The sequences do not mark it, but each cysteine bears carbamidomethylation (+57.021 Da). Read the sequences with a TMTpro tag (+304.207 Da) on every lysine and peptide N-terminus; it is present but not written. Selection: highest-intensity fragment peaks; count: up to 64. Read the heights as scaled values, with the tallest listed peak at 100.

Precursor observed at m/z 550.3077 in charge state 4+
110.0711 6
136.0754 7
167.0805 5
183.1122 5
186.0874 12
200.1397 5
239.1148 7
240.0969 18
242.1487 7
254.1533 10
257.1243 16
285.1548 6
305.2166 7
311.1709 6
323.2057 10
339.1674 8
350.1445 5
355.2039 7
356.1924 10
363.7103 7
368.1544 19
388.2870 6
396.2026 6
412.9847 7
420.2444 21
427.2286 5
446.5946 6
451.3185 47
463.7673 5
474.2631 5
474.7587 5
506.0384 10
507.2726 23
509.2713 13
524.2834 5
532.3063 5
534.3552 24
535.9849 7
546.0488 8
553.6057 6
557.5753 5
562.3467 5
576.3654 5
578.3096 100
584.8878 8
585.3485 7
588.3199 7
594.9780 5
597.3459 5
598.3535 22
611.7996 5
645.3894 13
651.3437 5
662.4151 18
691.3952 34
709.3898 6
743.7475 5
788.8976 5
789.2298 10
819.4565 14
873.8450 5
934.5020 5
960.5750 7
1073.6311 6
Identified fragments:
451.3185 y_1 +K
598.3535 y_2 +M(ox)
363.7103 y_3 2+ +Q
420.2444 b_1 +D
507.2726 b_2 +S
578.3096 b_3 +A
691.3952 b_4 +I
819.4565 b_5 +Q
534.3552 y_2-CH4SO
662.4151 y_3-CH4SO
709.3898 y_3-NH3
960.5750 y_6-CH4SO
546.0488 precursor-NH3 4+
186.0874 int AN
242.1487 int IQ
257.1243 int QQ
285.1548 int VAN
356.1924 int QQV
427.2286 int QQVA
305.2166 tag ion
Proposed sequence: DSAIQQQVANLQM(ox)K
ID confidence: 0.99
Modified residues: oxidation on M13
Formula: C81[13C]14H162N22[15N]4O30S
Calculated mass: 2197.2022 Da
Share of listed intensity explained: 56%
Backbone bonds with an ion: 8 of 13
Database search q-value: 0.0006
Protein match: Cytoplasmic dynein 1 heavy chain 1 (DYNC1H1, Q14204)
Position in protein: 1229-1242
Taxon: Homo sapiens
Precursor neutral mass: 2197.202 Da
Residues the ladder does not order: Q6-L11

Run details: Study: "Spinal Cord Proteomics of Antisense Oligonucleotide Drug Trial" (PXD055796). The sample originates from Homo sapiens. The sample: run type: fraction series; material: spinal cord tissue; extract: high-pH reversed-phase peptide fraction; fraction: 87. Proteolysis: trypsin. Instrument: Orbitrap Astral, HCD.